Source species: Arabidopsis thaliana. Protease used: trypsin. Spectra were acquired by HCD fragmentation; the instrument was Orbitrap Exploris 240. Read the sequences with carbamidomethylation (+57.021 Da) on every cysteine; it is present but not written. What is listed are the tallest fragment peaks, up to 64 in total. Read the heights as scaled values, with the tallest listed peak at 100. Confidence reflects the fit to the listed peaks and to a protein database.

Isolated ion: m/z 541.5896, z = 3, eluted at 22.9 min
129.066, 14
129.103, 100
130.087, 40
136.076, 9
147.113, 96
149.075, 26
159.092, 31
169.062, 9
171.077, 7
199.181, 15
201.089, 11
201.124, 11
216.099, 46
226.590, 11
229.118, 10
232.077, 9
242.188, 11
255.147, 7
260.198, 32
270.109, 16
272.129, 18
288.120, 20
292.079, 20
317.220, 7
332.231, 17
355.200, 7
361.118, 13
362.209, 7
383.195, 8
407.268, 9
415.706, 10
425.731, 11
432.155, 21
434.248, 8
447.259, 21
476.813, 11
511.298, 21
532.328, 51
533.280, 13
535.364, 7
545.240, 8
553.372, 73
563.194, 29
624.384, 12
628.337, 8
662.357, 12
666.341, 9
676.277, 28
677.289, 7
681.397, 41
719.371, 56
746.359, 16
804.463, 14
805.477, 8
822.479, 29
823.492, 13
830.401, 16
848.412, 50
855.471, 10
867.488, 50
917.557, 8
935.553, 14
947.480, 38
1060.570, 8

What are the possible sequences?
MCAEAIVEGSQN[+0.9840]GKK (98%)

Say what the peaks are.
y1-H2O: 129.10
y1-NH3: 130.09
y1: 147.11
b2: 292.08
y3: 332.23
internal-CAE: 361.12
y8-H2O^2: 415.71
internal-CAEA: 432.16
y4: 447.26
b5: 563.19
y6: 662.36
y13^2: 666.34
b6: 676.28
y7: 719.37
y14^2: 746.36
y8-H2O: 830.40
y8: 848.41
y9: 947.48
y10: 1060.57

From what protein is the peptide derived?
Geranylgeranyl diphosphate reductase, chloroplastic (CHLP, Q9CA67), residues 355 to 369.

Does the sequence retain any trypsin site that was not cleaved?
1, C-terminal to K14.

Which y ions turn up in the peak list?
y1, y3, y4, y6, y7, y8, y9, y10, y13 and y14.

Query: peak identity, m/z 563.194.
The ion at m/z 563.194 is b5, corresponding to the first 5 residues (MCAEA), charge 1+.